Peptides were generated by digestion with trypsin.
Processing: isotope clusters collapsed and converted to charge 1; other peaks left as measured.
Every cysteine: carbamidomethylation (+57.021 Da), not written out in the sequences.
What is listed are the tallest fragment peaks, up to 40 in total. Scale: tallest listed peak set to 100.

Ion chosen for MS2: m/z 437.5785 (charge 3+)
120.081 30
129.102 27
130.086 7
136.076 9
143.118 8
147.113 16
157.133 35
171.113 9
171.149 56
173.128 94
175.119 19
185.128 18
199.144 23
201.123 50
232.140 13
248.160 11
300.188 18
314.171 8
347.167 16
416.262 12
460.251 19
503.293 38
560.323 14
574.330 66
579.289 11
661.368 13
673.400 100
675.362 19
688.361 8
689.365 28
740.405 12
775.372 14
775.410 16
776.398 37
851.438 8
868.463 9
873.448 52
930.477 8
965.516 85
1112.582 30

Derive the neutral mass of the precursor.
Mass (neutral) 1309.714 Da, computed as (m/z − 1.00728) × 3.

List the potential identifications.
VVFPQNQHITK
Estimated confidence: firm, 99%

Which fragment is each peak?
120.081: immonium F, 129.102: y1-18, 130.086: y1-17, 147.113: y1, 171.149: a2, 199.144: b2, 248.160: y2, 740.405: y6, 851.438: y7-17, 868.463: y7, 965.516: y8, 1112.582: y9

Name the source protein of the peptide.
Actin-related protein 7 (LOC104232416, A0A1U7XBT3, Nicotiana sylvestris), residues 336 to 346; it is shared, with other genes numbering 2.